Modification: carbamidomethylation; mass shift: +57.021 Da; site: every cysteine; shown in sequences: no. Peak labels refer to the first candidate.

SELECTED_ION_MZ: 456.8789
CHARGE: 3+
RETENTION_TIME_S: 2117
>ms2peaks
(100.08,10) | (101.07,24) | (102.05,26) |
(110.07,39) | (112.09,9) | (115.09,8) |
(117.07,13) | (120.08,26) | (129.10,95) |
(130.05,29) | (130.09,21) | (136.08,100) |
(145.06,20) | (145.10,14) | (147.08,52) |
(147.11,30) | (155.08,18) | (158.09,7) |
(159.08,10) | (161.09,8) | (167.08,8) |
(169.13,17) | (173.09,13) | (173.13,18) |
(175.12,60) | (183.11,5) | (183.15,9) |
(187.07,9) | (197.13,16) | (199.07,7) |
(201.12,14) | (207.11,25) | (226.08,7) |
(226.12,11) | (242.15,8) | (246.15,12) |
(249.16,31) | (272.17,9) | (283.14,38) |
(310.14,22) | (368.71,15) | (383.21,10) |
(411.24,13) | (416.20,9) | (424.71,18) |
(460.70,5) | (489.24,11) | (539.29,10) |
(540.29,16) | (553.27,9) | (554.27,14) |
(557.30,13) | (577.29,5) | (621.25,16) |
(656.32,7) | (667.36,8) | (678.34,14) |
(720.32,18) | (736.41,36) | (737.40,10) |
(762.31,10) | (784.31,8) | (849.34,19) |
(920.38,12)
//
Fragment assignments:
ion	m/z
y1	175.12
y2	246.15
y3	383.21
y6	762.31
y7	849.34
y8	920.38
y8(2+)	460.70
y1-NH3	158.09
a2	249.16
imm H	110.07
imm R-NH3	112.09
imm Y	136.08
Likeliest peptide: YLATASTM(+31.99)DHAR
P(correct): 0.75
Other possibilities: another sequence or form (confidence 0.25)
Observed mass: 1367.615 Da

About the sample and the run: Organism of origin: Mus musculus. Sample conditions: treatment: proximity labeling with Lamp1 bait. The protease used was trypsin. Instrument: Q Exactive; fragmentation: HCD.